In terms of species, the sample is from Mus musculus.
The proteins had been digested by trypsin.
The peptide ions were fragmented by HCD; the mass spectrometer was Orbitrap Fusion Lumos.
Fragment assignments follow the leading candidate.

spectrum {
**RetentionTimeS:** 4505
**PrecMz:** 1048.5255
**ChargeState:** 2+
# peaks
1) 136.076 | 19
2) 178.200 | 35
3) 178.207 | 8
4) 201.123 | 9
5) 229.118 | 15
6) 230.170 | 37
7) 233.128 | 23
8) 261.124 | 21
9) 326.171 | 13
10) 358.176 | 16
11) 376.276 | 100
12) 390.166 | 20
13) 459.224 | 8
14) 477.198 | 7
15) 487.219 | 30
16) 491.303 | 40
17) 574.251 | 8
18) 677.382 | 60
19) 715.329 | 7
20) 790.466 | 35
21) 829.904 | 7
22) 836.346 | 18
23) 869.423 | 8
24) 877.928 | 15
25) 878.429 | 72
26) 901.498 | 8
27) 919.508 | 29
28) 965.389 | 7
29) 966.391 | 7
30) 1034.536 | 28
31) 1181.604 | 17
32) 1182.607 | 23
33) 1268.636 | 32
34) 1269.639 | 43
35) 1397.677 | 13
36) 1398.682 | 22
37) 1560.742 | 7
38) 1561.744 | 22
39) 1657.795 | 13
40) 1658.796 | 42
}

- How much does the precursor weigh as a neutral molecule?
  Result 2095.036 Da; calc: (m/z − 1.00728) × 2.

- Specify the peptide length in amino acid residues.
  It contains 15 residues.

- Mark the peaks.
  y1 +K(+229.16) = 376.276 | y2 +D = 491.303 | y3 +W = 677.382 | y4 +L = 790.466 | y5 +E = 919.508 | y6 +D = 1034.536 | y7 +F = 1181.604 | y8 +S = 1268.636 | y9 +E = 1397.677 | y10 +Y = 1560.742 | y11 +P = 1657.795 | y12++ +P = 877.928 | b2 +LD = 229.118 | y5-H2O = 901.498 | a2 = 201.123 | internal PY-CO = 233.128 | internal PY = 261.124 | internal DLP = 326.171 | internal PPY = 358.176 | internal PYE = 390.166 | internal PYES = 477.198 | internal PPYE = 487.219 | internal PPYES = 574.251 | imm. Y = 136.076 | tag ion = 230.170 | y7 isotope = 1182.607 | y8 isotope = 1269.639 | y9 isotope = 1398.682

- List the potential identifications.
  LDLPPYESFDELWDK(+229.16)
Probability correct: 99%

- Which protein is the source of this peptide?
  E3 ubiquitin-protein ligase NEDD4 (Nedd4, P46935), residues 858 to 872.

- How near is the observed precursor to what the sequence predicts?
  Using the theoretical m/z of 1048.5249, one obtains an error of +0.6 ppm.